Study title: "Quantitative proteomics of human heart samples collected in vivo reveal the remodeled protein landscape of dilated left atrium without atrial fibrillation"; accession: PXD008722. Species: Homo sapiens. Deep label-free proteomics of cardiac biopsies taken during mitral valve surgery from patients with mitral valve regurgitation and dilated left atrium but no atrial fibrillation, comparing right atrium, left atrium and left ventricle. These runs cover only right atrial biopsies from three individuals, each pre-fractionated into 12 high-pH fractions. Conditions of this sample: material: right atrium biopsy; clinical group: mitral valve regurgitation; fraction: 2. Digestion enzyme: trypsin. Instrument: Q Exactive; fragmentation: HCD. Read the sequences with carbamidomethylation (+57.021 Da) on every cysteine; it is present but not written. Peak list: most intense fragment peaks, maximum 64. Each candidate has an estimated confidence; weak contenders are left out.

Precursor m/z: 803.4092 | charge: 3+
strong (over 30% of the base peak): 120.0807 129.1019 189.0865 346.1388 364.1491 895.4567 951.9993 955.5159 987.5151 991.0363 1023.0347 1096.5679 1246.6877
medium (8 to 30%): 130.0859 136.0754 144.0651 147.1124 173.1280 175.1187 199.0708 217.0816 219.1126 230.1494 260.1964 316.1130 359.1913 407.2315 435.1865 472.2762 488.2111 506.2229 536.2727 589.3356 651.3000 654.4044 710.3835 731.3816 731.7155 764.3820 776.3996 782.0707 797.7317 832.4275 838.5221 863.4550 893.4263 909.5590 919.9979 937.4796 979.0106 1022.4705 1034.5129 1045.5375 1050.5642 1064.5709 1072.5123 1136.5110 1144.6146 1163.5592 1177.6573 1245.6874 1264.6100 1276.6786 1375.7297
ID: DTFAALGRVNVKNEEIDEM[+15.9949]IK [high]
Molecular formula: C103H170N28O36S
Monoisotopic mass: 2407.2053 Da
Precursor error: +0.2 ppm
Matched intensity: 77%
Bonds covered: 17 of 20
Source protein: Myosin regulatory light chain 2, ventricular/cardiac muscle isoform (MYL2, P10916)
Protein positions: 51-71
Order taken from the database: D1-T2, G7-R8, V9-N10
Fragment annotation: 120.08 -> Imm-F; 129.10 -> y(1)-H2O; 987.52 -> y(17)²⁺; 346.14 -> b(3)-H2O; 1023.03 -> y(18)²⁺; 955.52 -> y(17)-CH4SO²⁺; 991.04 -> y(18)-CH4SO²⁺; 895.46 -> y(15)²⁺; 952.00 -> y(16)²⁺; 364.15 -> b(3); 189.09 -> a(2); 1096.57 -> y(19)²⁺; 217.08 -> b(2); 435.19 -> b(4); 731.72 -> y(19)³⁺+i; 1136.51 -> y(9); 863.46 -> y(15)-CH4SO²⁺; 920.00 -> y(16)-CH4SO²⁺; 1072.51 -> y(9)-CH4SO; 893.43 -> y(7); 782.07 -> precursor-CH4SO³⁺; 1144.61 -> b(11); 147.11 -> y(1); 536.27 -> y(4); 506.22 -> b(5); 1064.57 -> y(19)-CH4SO²⁺; 1045.54 -> b(10); 797.73 -> precursor-NH3³⁺; 731.38 -> y(19)³⁺; 979.01 -> y(17)-NH3²⁺; 764.38 -> y(6); 651.30 -> y(5); 199.07 -> b(2)-H2O; 130.09 -> y(1)-NH3; 407.23 -> y(3); 219.11 -> int(FA); 472.28 -> y(4)-CH4SO; 488.21 -> b(5)-H2O; 1264.61 -> y(10); 1022.47 -> y(8); 260.20 -> y(2); 832.43 -> b(8)